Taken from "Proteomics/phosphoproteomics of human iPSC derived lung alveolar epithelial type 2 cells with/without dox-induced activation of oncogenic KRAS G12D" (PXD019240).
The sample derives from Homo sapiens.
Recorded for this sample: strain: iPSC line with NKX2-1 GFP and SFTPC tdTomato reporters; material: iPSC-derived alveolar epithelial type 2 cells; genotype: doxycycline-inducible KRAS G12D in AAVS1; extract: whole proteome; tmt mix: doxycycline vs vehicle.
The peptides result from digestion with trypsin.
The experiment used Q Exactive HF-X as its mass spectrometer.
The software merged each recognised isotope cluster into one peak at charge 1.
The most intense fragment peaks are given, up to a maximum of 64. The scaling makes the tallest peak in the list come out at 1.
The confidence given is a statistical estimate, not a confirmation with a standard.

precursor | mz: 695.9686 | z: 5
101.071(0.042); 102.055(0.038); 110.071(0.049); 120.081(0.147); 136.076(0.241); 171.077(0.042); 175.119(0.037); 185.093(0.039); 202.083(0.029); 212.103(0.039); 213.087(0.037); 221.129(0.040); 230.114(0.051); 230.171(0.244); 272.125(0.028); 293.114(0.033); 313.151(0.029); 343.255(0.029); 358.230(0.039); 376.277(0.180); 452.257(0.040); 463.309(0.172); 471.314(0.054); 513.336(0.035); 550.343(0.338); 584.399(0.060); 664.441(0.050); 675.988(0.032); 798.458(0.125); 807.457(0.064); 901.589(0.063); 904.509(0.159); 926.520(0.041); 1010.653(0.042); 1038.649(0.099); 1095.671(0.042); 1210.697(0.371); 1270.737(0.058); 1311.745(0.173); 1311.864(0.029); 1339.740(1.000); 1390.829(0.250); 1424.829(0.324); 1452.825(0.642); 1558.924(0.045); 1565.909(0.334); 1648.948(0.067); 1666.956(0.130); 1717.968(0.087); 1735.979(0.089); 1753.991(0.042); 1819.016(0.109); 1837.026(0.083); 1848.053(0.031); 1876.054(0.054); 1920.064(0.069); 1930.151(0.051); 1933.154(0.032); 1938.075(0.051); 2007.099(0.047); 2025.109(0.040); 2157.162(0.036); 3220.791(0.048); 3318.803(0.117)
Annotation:
376.277,y1 +K[+229.1629]
463.309,y2 +S
550.343,y3 +S
798.458,y5 +TF
926.520,y6 +Q
901.589,b4
1038.649,b5 +H
1095.671,b6 +G
1210.697,b7 +D
1339.740,b8 +E
1452.825,b9 +I
1565.909,b10 +I
1666.956,b11 +T
1753.991,b12 +S
2157.162,b16
1648.948,b11-H2O
1735.979,b12-H2O
1837.026,b13-H2O
1938.075,b14-H2O
2025.109,b15-H2O
1010.653,a5
1311.745,a8
1424.829,a9
202.083,int. SN
212.103,int. TQ-H2O
230.114,int. TQ
293.114,int. YE
101.071,Q immonium
102.055,E immonium
110.071,H immonium
120.081,F immonium
136.076,Y immonium
230.171,tag ion
Candidate peptides:
1. [+229.1629]-TVNK[+229.1629]HGDEIITSTTSNYETQTFSSK[+229.1629] (prob. 99%)
Theoretical neutral mass: 3474.8087 Da; Precursor mass error: -0.6 ppm; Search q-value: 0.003; Protein: Pre-mRNA-processing-splicing factor 8 (PRPF8, Q6P2Q9); Species: Homo sapiens; Neutral mass: 3474.807 Da